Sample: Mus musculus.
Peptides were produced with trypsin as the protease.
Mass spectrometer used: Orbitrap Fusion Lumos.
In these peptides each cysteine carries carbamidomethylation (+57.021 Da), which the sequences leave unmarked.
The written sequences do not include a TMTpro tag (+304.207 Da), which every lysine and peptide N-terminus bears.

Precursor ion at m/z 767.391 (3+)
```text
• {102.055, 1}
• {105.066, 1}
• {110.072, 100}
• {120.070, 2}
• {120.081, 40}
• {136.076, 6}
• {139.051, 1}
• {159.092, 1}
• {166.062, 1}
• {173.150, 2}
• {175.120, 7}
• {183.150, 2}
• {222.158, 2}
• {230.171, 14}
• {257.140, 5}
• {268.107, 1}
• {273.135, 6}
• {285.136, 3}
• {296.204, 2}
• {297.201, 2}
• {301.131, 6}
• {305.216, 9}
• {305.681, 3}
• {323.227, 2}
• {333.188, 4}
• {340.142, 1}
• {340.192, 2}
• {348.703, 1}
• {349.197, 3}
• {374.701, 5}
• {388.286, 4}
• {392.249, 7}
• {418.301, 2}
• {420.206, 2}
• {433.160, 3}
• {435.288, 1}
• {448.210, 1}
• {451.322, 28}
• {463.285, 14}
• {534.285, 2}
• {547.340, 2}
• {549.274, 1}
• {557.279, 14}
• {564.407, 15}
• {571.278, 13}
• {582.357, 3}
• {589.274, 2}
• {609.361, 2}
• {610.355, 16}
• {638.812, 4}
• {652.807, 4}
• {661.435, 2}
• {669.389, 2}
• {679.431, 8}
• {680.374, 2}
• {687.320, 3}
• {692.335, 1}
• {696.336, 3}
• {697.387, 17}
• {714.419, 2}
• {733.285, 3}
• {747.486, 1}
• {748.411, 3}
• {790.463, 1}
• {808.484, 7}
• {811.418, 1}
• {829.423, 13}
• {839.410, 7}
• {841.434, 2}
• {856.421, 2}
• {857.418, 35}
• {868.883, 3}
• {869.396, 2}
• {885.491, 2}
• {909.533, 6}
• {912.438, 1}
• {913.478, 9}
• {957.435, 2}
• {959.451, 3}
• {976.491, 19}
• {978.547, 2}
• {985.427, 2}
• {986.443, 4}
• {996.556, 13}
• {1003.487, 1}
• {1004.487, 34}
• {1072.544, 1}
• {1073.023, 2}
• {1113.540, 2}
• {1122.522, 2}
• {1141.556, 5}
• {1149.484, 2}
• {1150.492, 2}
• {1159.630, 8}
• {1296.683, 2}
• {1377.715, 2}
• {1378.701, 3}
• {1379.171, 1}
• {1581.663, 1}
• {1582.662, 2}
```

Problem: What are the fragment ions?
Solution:
- 451.322: y1
- 564.407: y2
- 679.431: y3
- 808.484: y4
- 909.533: y5
- 996.556: y6
- 1159.630: y7
- 1296.683: y8
- 392.249: b1
- 463.285: b2
- 610.355: b3
- 697.387: b4
- 857.418: b5
- 1004.487: b6
- 1141.556: b7
- 571.278: b7^2+
- 652.807: b8^2+
- 868.883: b12^2+
- 790.463: y4-H2O
- 978.547: y6-H2O
- 839.410: b5-H2O
- 687.320: b9-H2O^2+
- 435.288: a2
- 582.357: a3
- 669.389: a4
- 829.423: a5
- 976.491: a6
- 257.140: internal-FH-CO
- 273.135: internal-HY-CO
- 285.136: internal-FH
- 301.131: internal-HY
- 433.160: internal-STED
- 102.055: imm(E)
- 110.072: imm(H)
- 120.081: imm(F)
- 136.076: imm(Y)
- 305.216: cleaved tag

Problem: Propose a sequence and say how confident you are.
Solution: SAFSCFHYSTEDIK (confident, 99%)